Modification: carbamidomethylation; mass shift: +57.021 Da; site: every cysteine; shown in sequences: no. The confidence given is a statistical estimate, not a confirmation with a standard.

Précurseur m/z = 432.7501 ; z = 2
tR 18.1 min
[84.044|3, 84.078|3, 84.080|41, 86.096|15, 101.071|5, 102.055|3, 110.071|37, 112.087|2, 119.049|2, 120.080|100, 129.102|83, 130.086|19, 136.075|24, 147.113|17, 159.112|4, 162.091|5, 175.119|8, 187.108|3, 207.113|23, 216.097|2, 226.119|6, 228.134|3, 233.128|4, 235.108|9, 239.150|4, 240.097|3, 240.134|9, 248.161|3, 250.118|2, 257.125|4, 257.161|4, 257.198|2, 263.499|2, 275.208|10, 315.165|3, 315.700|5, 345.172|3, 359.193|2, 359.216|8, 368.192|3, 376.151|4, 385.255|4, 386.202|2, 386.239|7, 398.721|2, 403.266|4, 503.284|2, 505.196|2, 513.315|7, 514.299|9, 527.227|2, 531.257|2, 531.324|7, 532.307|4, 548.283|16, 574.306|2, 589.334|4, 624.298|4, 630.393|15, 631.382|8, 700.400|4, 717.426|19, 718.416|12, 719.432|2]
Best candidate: FSVQQKK (confident)
Modifications: none
Intensity explained: 66%
Bonds covered: 6 of 6
Order taken from the database: none
Annotation:
| m/z | ion |
|---|---|
| 147.11 | y1 |
| 275.21 | y2 |
| 403.27 | y3 |
| 531.32 | y4 |
| 630.39 | y5 |
| 315.70 | y5 2+ |
| 717.43 | y6 |
| 359.22 | y6 2+ |
| 235.11 | b2 |
| 129.10 | y1-H2O |
| 130.09 | y1-NH3 |
| 257.20 | y2-H2O |
| 385.26 | y3-H2O |
| 386.24 | y3-NH3 |
| 513.32 | y4-H2O |
| 514.30 | y4-NH3 |
| 700.40 | y6-NH3 |
| 207.11 | a2 |
| 159.11 | internal-SV-CO |
| 187.11 | internal-SV |
| 228.13 | internal-VQ |
| 257.13 | internal-QQ |
| 257.16 | internal-QK |
| 315.17 | internal-SVQ |
| 84.04 | imm. Q-NH3 |
| 84.08 | imm. K-NH3 |
| 101.07 | imm. Q |
| 120.08 | imm. F |

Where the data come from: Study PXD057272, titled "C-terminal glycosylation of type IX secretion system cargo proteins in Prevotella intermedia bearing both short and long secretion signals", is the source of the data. Source species: Prevotella intermedia ATCC 25611 = DSM 20706. Digest: trypsin. Recorded on Orbitrap Fusion Lumos.